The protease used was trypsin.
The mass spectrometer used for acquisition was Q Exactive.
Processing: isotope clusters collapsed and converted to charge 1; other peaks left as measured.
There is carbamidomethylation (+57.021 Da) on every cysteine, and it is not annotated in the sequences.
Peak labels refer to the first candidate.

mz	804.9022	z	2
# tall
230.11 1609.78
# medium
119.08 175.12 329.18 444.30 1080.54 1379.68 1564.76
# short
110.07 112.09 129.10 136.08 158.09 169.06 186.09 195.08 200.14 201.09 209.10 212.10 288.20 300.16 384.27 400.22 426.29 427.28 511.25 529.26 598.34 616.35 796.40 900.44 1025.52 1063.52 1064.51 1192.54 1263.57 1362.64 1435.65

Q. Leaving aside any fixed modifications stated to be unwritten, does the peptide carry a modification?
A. Negative.

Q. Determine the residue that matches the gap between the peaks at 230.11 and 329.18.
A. A gap of 99.07 fits valine (V), residue mass 99.07.

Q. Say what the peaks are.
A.
m/z 175.12: y1
m/z 444.30: y3
m/z 616.35: y5
m/z 1080.54: y9
m/z 1379.68: y12
m/z 230.11: b2
m/z 329.18: b3
m/z 400.22: b4
m/z 529.26: b5
m/z 158.09: y1-NH3
m/z 426.29: y3-H2O
m/z 427.28: y3-NH3
m/z 598.34: y5-H2O
m/z 900.44: y8-NH3
m/z 1063.52: y9-NH3
m/z 212.10: b2-H2O
m/z 511.25: b5-H2O
m/z 201.09: int AE
m/z 300.16: int VAE
m/z 112.09: imm. R-NH3
m/z 136.08: imm. Y

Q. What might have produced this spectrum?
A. TQVAEYATEGDLRR (confidence 0.99)

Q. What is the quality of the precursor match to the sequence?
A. The calculated m/z comes out at 804.9025, for an error of -0.3 ppm.

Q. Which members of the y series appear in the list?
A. y1, y3, y5, y9 and y12.

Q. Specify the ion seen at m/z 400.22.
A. m/z 400.22: b4, the first 4 residues (TQVA), charge 1+.